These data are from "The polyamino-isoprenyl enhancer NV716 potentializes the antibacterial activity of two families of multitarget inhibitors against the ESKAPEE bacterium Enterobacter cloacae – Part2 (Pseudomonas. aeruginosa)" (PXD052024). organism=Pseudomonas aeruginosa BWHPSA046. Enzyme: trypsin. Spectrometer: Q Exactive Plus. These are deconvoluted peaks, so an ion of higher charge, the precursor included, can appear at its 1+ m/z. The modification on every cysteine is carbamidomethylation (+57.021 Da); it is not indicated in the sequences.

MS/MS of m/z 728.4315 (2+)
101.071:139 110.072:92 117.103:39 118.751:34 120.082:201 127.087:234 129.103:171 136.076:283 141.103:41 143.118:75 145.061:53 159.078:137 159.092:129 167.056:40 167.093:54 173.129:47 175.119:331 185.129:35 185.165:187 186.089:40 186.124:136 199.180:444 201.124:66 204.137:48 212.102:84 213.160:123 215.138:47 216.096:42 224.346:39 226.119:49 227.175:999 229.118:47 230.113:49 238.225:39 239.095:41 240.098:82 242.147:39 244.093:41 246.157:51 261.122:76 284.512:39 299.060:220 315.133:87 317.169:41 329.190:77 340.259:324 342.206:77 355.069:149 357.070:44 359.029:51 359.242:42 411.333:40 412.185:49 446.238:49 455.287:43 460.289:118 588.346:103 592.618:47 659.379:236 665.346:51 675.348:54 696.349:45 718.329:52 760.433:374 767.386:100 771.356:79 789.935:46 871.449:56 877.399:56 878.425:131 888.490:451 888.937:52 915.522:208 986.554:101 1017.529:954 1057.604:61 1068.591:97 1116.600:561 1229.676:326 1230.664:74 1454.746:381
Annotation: [(227.18, "b2"), (1017.53, "y9"), (1116.60, "y10"), (888.49, "y8"), (199.18, "a2"), (760.43, "y7"), (175.12, "y1"), (1229.68, "y11"), (340.26, "b3"), (659.38, "y6"), (185.17, "internal-LV-CO"), (101.07, "imm. Q"), (213.16, "internal-LV"), (460.29, "y4"), (588.35, "y5"), (212.10, "internal-QT-H2O"), (201.12, "internal-VE-CO"), (871.45, "y8-NH3"), (246.16, "y2"), (230.11, "internal-QT"), (229.12, "internal-VE"), (215.14, "internal-TL"), (455.29, "internal-LLVE"), (359.24, "y3"), (185.13, "internal-LA")]
Matches: {"LLLVEQTAQTLAR": "99%"}
Modifications: none
Calculated mass: 1454.8457 Da
Precursor error: +1.9 ppm
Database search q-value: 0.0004
Taxon: Pseudomonas aeruginosa
Order taken from the database: none